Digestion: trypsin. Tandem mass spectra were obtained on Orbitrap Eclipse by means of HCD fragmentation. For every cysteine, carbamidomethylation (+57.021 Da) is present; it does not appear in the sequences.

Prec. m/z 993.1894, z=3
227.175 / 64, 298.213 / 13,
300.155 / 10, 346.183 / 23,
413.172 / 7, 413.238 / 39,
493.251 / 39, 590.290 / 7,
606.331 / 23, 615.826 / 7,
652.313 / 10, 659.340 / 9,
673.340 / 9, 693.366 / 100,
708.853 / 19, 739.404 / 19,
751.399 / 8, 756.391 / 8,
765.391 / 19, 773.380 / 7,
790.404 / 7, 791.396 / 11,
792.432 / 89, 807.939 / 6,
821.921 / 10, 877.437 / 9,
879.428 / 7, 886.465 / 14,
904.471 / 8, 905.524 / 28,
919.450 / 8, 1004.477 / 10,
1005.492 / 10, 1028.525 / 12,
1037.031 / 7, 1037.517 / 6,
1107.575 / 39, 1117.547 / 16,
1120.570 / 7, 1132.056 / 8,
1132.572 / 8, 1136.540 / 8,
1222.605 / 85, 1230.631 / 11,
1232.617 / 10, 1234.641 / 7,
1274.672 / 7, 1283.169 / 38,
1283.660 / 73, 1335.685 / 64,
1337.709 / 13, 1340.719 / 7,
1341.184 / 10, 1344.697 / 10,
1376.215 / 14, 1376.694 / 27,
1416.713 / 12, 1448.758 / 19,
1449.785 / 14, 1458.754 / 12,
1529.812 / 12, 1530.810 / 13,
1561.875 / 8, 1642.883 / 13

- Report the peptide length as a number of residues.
  Peptide length = 28 residues.

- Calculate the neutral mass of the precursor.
  Neutral mass: 2976.546 Da; formula: (m/z − 1.00728) × 3.

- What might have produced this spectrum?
  LLADPTGAFGKETDLLLDDSLVSLFGNR (very high)

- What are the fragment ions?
  346.18 -> y3; 493.25 -> y4; 606.33 -> y5; 693.37 -> y6; 792.43 -> y7; 905.52 -> y8; 1107.58 -> y10; 1222.61 -> y11; 1335.69 -> y12; 1448.76 -> y13; 1561.88 -> y14; 1234.64 -> y23²⁺; 1283.17 -> y24²⁺; 1376.22 -> y26²⁺; 227.18 -> b2; 298.21 -> b3; 413.24 -> b4; 739.40 -> b8; 886.47 -> b9; 1416.71 -> b14; 708.85 -> b14²⁺; 1529.81 -> b15; 765.39 -> b15²⁺; 1642.88 -> b16; 1037.03 -> b20²⁺; 659.34 -> y12-H2O²⁺; 1274.67 -> y24-NH3²⁺; 1283.66 -> b13-H2O; 756.39 -> b15-H2O²⁺; 1028.53 -> b20-NH3²⁺; 300.16 -> internal LAD; 1530.81 -> b15 13C

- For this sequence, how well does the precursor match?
  Error in ppm: +0.7 (calculated m/z 993.1887).

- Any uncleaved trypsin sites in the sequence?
  1 left uncut: after K11.